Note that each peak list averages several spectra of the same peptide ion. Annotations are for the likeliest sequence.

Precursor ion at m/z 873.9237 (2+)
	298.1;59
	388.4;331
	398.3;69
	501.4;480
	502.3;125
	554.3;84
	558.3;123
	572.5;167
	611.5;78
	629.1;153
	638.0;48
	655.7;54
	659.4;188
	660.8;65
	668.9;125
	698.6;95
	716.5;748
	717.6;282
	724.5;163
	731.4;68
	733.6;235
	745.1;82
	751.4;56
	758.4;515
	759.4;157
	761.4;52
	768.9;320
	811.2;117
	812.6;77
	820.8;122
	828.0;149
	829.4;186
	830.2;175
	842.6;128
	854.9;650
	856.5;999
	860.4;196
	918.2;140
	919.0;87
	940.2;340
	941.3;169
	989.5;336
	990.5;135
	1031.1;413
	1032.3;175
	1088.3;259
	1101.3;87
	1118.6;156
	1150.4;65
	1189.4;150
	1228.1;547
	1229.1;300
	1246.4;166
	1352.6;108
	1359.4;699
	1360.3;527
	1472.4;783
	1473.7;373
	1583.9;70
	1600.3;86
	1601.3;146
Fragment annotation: y3 +IQK 388.4, y4 +L 501.4, y5 +A 572.5, y6 +S 659.4, y7 +G 716.5, y8 +I 829.4, y9 +C[Carbamidomethyl] 989.5, y10 +E 1118.6, y11 +A 1189.4, y12(2+) +M[Oxidation] 668.9, y13(2+) +E 733.6, y14(2+) +A 768.9, b5 558.3, b6 +A 629.1, b7 +E 758.4, b8 +C[Carbamidomethyl] 918.2, b10 +IG 1088.3, b12 +SA 1246.4, b13 +L 1359.4, b14 +I 1472.4, y5-H2O 554.3, y8-NH3 812.6, y13-H2O(2+) 724.5, b15-NH3 1583.9, y4 isotope 502.3, y7 isotope 717.6, b7 isotope 759.4, y9 isotope 990.5, b13 isotope 1360.3
Possible identities: {"Q[Gln->pyro-Glu]VAEM[Oxidation]AEC[Carbamidomethyl]IGSALIQK": 0.99}
Mods: cyclisation to pyroglutamate on Q1, oxidation on M5 and carbamidomethylation on C8; Bonds covered: 13 of 15; Stretches of unproven order: Q1-V2, Q15-K16

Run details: The specimen is from Rattus norvegicus. Ion dissociation was performed by CID. Low-resolution MS/MS; allow 0.5 m/z on fragment masses.